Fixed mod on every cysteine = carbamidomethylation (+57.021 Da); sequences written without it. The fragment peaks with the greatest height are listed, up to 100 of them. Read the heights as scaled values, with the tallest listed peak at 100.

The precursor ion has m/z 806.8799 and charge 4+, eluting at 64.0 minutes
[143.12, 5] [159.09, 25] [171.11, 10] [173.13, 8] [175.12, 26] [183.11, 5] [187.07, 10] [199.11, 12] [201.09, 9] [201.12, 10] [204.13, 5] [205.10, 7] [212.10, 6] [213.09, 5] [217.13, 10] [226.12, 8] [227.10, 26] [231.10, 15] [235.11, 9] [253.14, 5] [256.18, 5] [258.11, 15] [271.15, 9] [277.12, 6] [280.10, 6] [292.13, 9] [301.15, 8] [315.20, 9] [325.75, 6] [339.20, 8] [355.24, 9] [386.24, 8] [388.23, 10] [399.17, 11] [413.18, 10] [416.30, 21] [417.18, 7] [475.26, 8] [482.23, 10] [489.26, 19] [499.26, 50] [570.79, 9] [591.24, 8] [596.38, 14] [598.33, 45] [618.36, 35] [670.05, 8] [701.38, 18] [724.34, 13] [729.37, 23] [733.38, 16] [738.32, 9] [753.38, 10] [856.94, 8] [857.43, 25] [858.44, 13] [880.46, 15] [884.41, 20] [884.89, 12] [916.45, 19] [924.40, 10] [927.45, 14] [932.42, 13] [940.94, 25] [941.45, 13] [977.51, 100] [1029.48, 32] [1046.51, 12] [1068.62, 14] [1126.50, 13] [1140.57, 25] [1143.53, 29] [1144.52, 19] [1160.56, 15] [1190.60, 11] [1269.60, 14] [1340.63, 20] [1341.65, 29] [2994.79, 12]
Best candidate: NRLDVMQGDNPEWTEVAEYPFDSDIKR
Estimated confidence: 99%
Competing matches: none
Modified residues: none; Chemical formula: C140H210N38O48S; Share of listed intensity explained: 59%; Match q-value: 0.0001; Protein: P-type Na(+) transporter (MMYC01_201917, A0A175WBZ4); Taxon: Madurella mycetomatis
Annotated peaks: 143.12 (int(VA-CO)), 159.09 (imm. W), 171.11 (int(VA)), 175.12 (y1), 199.11 (int(PE-CO)), 201.09 (int(AE)), 212.10 (int(NP)), 213.09 (int(TE-H2O)), 227.10 (int(PE)), 231.10 (int(TE)), 253.14 (b2-H2O), 271.15 (b2), 399.17 (int(EWT-H2O)), 413.18 (int(PEW)), 416.30 (y3), 417.18 (int(EWT)), 482.23 (b4-NH3), 489.26 (y8++), 499.26 (b4), 570.79 (y9++), 598.33 (b5), 618.36 (y5), 701.38 (a6), 729.37 (b6), 733.38 (y6), 857.43 (b7), 880.46 (y7), 884.89 (b15-NH3++), 977.51 (y8), 1029.48 (b9), 1126.50 (b10-NH3), 1140.57 (y9), 1143.53 (b10), 1269.60 (y10), 1340.63 (y11)

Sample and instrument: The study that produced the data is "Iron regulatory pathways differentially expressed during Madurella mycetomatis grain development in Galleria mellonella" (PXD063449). The sample under study is from Madurella mycetomatis. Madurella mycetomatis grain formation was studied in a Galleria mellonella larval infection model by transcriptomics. Conditions of this sample: strain: MM55; material: mycelia; treatment: iron limitation; time: 7 days; medium: iron-deplete yeast nitrogen base with glucose and glutamine, pH 6.5; extract: SDS lysate, FASP tryptic digest. The protease here was trypsin. MS/MS on Q Exactive, fragmentation by HCD.